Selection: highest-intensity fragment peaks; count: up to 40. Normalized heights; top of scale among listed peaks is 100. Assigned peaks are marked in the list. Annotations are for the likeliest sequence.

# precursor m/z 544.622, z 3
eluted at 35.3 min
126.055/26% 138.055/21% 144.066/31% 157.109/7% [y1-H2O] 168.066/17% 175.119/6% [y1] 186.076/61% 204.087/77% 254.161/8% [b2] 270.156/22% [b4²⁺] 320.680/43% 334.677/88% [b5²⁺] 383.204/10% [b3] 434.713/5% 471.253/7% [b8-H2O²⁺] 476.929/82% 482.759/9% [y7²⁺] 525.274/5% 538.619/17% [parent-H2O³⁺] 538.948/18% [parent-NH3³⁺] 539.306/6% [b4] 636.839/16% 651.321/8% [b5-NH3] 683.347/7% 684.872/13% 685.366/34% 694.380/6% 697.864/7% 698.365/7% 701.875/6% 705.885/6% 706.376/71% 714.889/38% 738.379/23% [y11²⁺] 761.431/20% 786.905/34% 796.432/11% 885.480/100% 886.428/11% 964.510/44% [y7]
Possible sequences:
* RPEREPPPT[HexNAc]PPR (0.80)
* something unlisted (0.20)
Precursor neutral mass: 1630.844 Da

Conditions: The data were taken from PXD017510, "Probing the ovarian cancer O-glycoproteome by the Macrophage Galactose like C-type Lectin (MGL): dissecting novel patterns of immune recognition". The sample under study is from Homo sapiens. Experimental condition: strain: OVCAR-3; material: secretome (conditioned culture medium); genotype: COSMC knockout (SimpleCell); medium: RPMI 1640 with 10% fetal calf serum; health: ovarian cancer; extract: VVA lectin weak affinity chromatography Tn-glycopeptide enrichment. enzyme=trypsin. Spectra from Orbitrap Fusion, fragmentation method HCD.